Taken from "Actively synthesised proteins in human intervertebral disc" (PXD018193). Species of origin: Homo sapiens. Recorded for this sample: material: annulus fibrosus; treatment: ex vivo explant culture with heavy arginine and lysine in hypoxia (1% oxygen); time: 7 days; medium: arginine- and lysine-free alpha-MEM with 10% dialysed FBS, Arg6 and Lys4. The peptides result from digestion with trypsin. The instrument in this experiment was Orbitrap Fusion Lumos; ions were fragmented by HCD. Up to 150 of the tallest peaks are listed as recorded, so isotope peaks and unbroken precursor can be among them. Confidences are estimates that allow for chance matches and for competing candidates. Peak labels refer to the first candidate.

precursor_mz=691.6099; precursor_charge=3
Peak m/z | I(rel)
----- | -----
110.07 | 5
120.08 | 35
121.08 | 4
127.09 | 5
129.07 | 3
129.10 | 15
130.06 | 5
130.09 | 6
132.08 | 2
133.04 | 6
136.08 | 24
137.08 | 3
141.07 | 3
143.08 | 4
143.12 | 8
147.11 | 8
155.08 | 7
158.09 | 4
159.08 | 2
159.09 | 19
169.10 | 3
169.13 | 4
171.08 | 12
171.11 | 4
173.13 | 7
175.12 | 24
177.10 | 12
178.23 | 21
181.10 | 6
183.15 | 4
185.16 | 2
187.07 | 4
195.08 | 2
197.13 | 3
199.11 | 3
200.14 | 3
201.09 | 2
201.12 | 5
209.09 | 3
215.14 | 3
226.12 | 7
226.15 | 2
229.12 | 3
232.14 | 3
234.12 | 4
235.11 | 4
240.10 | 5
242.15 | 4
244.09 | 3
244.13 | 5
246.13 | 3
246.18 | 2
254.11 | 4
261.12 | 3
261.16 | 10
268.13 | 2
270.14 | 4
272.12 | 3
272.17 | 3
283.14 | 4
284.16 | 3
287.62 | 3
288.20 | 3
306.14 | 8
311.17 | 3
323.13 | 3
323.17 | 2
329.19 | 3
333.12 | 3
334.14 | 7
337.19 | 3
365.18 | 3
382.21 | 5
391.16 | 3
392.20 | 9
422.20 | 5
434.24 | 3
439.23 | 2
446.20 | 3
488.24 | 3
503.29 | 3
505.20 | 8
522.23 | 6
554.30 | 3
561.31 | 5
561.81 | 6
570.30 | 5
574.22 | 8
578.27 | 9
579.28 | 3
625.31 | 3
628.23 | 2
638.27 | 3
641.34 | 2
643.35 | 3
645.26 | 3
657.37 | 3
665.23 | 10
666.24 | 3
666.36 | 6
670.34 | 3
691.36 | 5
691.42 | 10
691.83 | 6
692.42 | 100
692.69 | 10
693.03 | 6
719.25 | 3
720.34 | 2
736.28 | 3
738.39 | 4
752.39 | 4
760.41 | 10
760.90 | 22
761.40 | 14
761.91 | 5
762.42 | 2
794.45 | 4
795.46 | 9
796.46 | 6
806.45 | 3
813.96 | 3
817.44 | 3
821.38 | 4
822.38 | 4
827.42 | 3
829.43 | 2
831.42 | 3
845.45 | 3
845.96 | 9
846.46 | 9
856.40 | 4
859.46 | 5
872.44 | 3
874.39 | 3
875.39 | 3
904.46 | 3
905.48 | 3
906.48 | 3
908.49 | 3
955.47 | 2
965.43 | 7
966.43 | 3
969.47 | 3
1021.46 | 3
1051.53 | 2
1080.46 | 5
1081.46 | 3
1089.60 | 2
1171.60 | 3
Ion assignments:
147.11	y1
261.16	y2
392.20	y3
578.27	y4
821.38	y6
965.43	y8
1080.46	y9
334.14	b2
391.16	b3
505.20	b4
665.23	b5
736.28	b6
129.10	y1-H2O
130.09	y1-NH3
244.13	y2-NH3
446.20	y7-NH3++
719.25	b6-NH3
177.10	a1
306.14	a2
120.08	Imm-F
133.04	Imm-C(cam)
159.09	Imm-W
121.08	Imm-F isotope
579.28	y4 isotope
666.24	b5 isotope
822.38	y6 isotope
966.43	y8 isotope
1081.46	y9 isotope
Sequences that fit:
#1 [Carbamidomethyl]-FEGNC[Carbamidomethyl]AEQDGSGWWMNK - 70%